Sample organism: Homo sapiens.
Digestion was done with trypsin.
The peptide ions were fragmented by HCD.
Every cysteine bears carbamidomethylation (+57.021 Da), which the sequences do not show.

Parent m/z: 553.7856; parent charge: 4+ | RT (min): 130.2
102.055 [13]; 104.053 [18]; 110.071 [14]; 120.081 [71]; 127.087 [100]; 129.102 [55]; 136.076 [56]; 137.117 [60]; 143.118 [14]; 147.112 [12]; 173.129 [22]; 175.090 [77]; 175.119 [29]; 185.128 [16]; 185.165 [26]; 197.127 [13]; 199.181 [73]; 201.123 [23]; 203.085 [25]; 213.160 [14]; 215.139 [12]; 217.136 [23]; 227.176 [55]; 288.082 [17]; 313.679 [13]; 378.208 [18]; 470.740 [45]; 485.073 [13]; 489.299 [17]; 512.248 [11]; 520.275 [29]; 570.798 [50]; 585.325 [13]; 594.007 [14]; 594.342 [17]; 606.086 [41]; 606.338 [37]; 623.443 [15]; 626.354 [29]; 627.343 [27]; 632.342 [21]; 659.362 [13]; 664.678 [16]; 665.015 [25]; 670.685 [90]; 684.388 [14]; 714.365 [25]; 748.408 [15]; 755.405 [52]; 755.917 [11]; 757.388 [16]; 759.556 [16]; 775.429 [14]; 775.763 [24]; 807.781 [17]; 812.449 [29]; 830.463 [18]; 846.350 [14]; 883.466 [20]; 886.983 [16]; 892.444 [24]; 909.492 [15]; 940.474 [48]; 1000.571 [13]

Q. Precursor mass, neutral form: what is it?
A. 2211.113 Da, from (m/z − 1.00728) × 4.

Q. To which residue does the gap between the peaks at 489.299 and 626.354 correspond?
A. A residue mass of 137.059, that of histidine (H), matches the observed gap of 137.055.

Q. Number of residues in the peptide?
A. A total of 19 residues.

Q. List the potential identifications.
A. AMDDGVKELLTVGQEHWKR
How sure: confident, 99%

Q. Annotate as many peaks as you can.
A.
y1 175.12
y3 489.30
y4 626.35
y4++ 313.68
y5 755.41
y6 883.47
y7 940.47
y7++ 470.74
y8++ 520.28
y9++ 570.80
y10++ 627.34
y12++ 748.41
y13++ 812.45
y15+++ 594.01
y16+++ 632.34
y17+++ 670.69
y18+++ 714.37
b2 203.09
a2 175.09
internal TV-CO 173.13
internal LT-H2O 197.13
internal LL-CO 199.18
internal TV 201.12
internal LT 215.14
internal LL 227.18
internal DDG 288.08
imm. E 102.06
imm. M 104.05
imm. H 110.07
y15+++ isotope 594.34

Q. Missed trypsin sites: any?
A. 2, after K7 and K18.

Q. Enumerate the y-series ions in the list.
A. y1, y3, y4, y5, y6, y7, y8, y9, y10, y12, y13, y15, y16, y17 and y18.